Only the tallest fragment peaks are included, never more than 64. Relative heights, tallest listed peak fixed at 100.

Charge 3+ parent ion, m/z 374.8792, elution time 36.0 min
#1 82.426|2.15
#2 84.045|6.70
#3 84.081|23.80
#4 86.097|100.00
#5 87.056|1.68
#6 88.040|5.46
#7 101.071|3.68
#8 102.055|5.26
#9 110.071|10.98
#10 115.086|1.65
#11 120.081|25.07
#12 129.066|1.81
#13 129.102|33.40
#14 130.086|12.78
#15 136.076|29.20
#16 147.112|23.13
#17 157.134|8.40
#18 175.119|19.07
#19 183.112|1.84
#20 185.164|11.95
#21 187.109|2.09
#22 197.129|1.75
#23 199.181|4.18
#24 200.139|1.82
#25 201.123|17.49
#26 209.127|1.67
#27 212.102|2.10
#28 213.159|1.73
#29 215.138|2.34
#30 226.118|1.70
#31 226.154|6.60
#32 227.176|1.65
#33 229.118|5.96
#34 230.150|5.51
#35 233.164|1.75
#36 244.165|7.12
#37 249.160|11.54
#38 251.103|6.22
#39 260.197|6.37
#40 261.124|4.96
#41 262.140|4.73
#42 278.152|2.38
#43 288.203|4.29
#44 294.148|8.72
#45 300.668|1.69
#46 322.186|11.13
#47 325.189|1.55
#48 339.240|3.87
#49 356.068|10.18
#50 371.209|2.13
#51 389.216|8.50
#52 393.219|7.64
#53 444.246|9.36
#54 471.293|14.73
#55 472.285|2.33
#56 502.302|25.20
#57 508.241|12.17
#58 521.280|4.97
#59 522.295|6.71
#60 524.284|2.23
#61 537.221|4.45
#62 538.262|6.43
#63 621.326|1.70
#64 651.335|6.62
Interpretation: KPYLLDVM(ox)K - 99%
Monoisotopic mass: 1121.6155 Da; Share of listed intensity explained: 60%; Precursor neutral mass: 1121.616 Da; Order taken from the database: K1-P2
Fragment matches: 86.097 (immonium L/I); 129.102 (y1-H2O); 136.076 (immonium Y); 502.302 (b4); 84.081 (immonium K-NH3); 147.112 (y1); 201.123 (internal-LD-CO); 130.086 (y1-NH3); 508.241 (y4); 444.246 (y4-CH4SO); 294.148 (y2); 389.216 (b3); 393.219 (y3); 226.154 (b2); 229.118 (internal-LD); 230.150 (y2-CH4SO); 88.040 (immonium D); 261.124 (internal-PY); 199.181 (internal-LL-CO); 371.209 (b3-H2O); 621.326 (y5); 209.127 (b2-NH3); 227.176 (internal-LL)

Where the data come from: Origin (species): Nasonia vitripennis. Proteins were subjected to digestion with trypsin. Mass spectrometer used: Q Exactive HF.